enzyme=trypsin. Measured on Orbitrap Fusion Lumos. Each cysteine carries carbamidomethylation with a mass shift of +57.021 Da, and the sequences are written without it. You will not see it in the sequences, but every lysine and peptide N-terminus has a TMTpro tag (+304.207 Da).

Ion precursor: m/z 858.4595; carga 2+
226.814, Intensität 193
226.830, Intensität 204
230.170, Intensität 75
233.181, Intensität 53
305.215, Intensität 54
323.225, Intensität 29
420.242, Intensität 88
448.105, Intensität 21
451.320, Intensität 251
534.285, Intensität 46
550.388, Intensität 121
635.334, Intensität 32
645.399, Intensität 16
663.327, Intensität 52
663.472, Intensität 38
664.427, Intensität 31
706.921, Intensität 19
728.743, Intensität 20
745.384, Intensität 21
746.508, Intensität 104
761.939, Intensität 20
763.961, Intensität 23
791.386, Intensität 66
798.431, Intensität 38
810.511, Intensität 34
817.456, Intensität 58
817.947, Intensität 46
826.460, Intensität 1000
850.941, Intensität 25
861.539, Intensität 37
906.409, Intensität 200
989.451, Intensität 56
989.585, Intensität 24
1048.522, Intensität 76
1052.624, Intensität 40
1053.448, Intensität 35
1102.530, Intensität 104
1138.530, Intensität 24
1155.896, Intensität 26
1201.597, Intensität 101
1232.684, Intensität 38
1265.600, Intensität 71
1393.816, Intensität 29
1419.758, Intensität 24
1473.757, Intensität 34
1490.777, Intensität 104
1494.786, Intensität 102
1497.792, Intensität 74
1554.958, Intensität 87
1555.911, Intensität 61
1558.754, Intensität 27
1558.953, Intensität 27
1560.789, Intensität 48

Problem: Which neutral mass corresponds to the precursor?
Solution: Multiplying (m/z − 1.00728) by 2 gives a neutral mass of 1714.904 Da.

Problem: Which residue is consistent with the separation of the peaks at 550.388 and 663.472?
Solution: The observed gap, 113.084, agrees with the residue mass of leucine or isoleucine (L/I), 113.084.

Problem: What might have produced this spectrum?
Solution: DNEQDM[Oxidation]IVK, probability 0.99

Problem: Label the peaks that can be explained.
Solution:
305.215	tag ion
420.242	b1
451.320	y1
534.285	b2
550.388	y2
635.334	a3
663.327	b3
663.472	y3
746.508	y4-CH4SO
791.386	b4
810.511	y4
826.460	p-CH4SO^2+
861.539	y5-CH4SO
906.409	b5
989.451	b6-CH4SO
1053.448	b6
1102.530	b7-CH4SO
1201.597	b8-CH4SO
1232.684	y8-CH4SO
1265.600	b8

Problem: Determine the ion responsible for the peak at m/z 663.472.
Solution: For m/z 663.472, the assignment is y3: the last 3 residues (IVK), charge 1+.

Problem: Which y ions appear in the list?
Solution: y1, y2, y3 and y4.